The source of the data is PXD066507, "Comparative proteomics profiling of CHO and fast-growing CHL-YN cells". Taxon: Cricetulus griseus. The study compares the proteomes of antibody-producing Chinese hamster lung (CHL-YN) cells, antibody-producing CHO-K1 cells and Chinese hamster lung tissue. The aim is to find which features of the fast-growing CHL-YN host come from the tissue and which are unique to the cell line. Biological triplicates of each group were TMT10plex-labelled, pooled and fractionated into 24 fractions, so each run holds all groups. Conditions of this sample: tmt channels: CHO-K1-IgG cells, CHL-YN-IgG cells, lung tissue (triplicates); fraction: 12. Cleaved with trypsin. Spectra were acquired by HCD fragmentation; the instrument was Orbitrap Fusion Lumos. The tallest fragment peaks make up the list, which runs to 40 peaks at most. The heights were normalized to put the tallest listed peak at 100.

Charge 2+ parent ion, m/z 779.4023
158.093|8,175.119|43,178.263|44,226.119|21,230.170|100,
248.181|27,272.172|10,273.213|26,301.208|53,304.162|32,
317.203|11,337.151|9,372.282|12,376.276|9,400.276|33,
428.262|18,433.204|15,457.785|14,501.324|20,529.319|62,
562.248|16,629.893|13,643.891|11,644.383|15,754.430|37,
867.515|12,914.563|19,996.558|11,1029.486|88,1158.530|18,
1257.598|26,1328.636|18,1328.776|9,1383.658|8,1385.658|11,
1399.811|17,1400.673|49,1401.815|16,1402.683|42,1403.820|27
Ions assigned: {"y1": 175.119, "y2": 304.162, "y3": 433.204, "y4": 562.248, "y8": 1029.486, "y9": 1158.530, "y10": 1257.598, "b1": 301.208, "b2": 400.276, "b3": 529.319, "b5": 754.430, "b6": 867.515, "b7": 996.558, "y1-NH3": 158.093, "a1": 273.213, "a2": 372.282, "a3": 501.324, "PQ internal": 226.119, "tag ion": 230.170}
First choice: [TMT6plex]-AVEPQLEEEER (near certain, 99%)
Modified residues: a TMT 6/10/11-plex tag on the N-terminus | Precursor error: +1.0 ppm | Matched intensity: 61% | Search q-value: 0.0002 | From protein: Phospholipid transfer protein (Pltp, G3H8V4) | Location: 252-262 | Taxon: Cricetulus griseus | Observed mass: 1556.790 Da | Order not fixed by the main ion series: P4-Q5